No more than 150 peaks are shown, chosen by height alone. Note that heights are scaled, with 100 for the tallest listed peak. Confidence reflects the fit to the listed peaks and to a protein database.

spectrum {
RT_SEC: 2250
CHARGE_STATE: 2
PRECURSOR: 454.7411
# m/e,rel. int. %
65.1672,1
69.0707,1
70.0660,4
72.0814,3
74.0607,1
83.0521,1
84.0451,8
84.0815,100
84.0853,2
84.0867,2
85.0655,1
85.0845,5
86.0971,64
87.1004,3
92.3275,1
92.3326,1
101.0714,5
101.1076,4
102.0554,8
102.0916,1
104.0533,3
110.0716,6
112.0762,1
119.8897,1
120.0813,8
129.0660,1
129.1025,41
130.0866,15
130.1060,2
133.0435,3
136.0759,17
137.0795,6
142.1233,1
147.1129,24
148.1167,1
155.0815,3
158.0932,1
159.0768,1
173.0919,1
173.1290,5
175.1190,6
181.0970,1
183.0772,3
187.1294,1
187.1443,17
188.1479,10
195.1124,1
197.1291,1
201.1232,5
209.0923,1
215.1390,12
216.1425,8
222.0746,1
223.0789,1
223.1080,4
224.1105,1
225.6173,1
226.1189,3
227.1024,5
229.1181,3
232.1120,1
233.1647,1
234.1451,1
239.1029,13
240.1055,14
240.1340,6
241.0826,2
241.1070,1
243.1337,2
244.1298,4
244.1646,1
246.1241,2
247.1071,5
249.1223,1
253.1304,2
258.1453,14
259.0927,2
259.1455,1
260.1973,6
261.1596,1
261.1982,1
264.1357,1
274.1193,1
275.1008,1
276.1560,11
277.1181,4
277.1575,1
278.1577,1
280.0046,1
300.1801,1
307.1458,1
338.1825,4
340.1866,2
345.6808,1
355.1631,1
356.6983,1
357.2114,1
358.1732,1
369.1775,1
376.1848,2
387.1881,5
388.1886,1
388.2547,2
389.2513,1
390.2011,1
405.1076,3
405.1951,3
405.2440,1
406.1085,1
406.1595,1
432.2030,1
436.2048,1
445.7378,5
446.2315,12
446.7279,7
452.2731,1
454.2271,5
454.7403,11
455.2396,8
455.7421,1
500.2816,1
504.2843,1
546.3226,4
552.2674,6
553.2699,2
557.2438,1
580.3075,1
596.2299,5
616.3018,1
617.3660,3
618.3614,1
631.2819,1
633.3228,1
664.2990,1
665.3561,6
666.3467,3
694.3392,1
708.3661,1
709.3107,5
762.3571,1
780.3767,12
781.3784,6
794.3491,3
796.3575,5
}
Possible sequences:
1. KDLFEEK - 70%
2. KDIFEEK - 30%
I/L variants: identical fragment masses.
Observed mass: 907.468 Da
Annotated peaks for the leading candidate: 84.0451 -> Imm-E-H2O; 84.0815 -> Imm-K-NH3; 86.0971 -> Imm-L/I; 87.1004 -> Imm-L/I 13C; 101.1076 -> a1; 102.0554 -> Imm-E; 120.0813 -> Imm-F; 129.1025 -> y1-H2O; 130.0866 -> y1-NH3; 130.1060 -> y1-H2O 13C; 147.1129 -> y1; 148.1167 -> y1 13C; 226.1189 -> b2-H2O; 227.1024 -> b2-NH3; 244.1298 -> b2; 258.1453 -> y2-H2O; 276.1560 -> y2; 277.1575 -> y2 13C; 340.1866 -> b3-NH3; 357.2114 -> b3; 376.1848 -> int. DLF; 387.1881 -> y3-H2O; 388.1886 -> y3-H2O 13C; 390.2011 -> int. LFE; 405.1951 -> y3; 406.1595 -> int. FEE; 445.7378 -> parent-H2O 2+; 446.2315 -> parent-NH3 2+; 454.7403 -> parent 2+; 455.2396 -> parent 2+ 13C; 455.7421 -> parent 2+ 13C2; 504.2843 -> b4; 552.2674 -> y4; 553.2699 -> y4 13C; 616.3018 -> b5-NH3; 633.3228 -> b5; 665.3561 -> y5; 762.3571 -> b6; 780.3767 -> y6; 781.3784 -> y6 13C

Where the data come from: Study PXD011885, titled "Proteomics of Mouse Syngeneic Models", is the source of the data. Sample species: Mus musculus. The sample: strain: 4T1; tumor type: breast cancer; extract: membrane-enriched fraction. Protease used: trypsin. Instrument: Q Exactive, HCD.